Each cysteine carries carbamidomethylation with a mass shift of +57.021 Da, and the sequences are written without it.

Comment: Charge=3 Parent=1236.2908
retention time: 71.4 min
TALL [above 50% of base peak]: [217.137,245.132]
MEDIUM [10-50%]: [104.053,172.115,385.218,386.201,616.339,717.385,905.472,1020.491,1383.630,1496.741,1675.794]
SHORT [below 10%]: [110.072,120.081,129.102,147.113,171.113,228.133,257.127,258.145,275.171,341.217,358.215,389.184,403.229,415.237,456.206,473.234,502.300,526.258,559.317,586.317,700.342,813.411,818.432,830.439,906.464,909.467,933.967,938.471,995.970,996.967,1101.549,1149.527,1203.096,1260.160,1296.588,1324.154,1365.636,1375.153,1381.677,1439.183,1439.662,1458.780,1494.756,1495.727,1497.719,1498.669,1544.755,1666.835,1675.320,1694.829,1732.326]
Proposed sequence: MIIGSTNIETELRPSNNLNLLSFEDSTTGGVQQK (prob. 99%)
Modified residues: none; Chemical formula: C157H260N44O57S; Precursor error: -0.4 ppm; Bonds covered: 21 of 33; From protein: Bifunctional 3'-5' exonuclease/ATP-dependent helicase WRN (WRN, Q14191); Position in protein: 298-331; Protein's organism: Homo sapiens; Measured neutral mass: 3705.851 Da; Order not fixed by the main ion series: M1-I2, S5-I8, E9-T10, E11-L12, P14-L20
Matched peaks: 104.053 is immonium M, 120.081 is immonium F, 129.102 is y1-18, 147.113 is y1, 171.113 is IG internal, 217.137 is a2, 228.133 is NI internal, 245.132 is b2, 258.145 is y2-17, 275.171 is y2, 341.217 is LNL internal, 358.215 is b3, 385.218 is y3-18, 386.201 is y3-17, 403.229 is y3, 415.237 is b4, 502.300 is y4, 526.258 is PSNNL internal, 559.317 is y5, 616.339 is y6, 700.342 is b7-17, 717.385 is y7, 813.411 is b8-17, 818.432 is y8, 830.439 is b8, 905.472 is y9, 1020.491 is y10, 1149.527 is y11, 1203.096 is y22(2+), 1296.588 is y12, 1324.154 is y24(2+), 1365.636 is y13-18, 1383.630 is y13, 1458.780 is b13, 1495.727 is b27(2+), 1496.741 is y14, 1666.835 is y31-17(2+), 1675.320 is y31(2+)

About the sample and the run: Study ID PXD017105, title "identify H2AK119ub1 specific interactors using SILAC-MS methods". The sample was taken from Homo sapiens. Recorded for this sample: strain: HEK293T; material: nuclear extract pull-down; extract: mononucleosome pull-down, in-gel digest; bait: H2AK119ub1 mononucleosome and unmodified H2A mononucleosome mixed. Peptides were produced with trypsin as the protease. Precursors were fragmented using HCD; instrument: Q Exactive.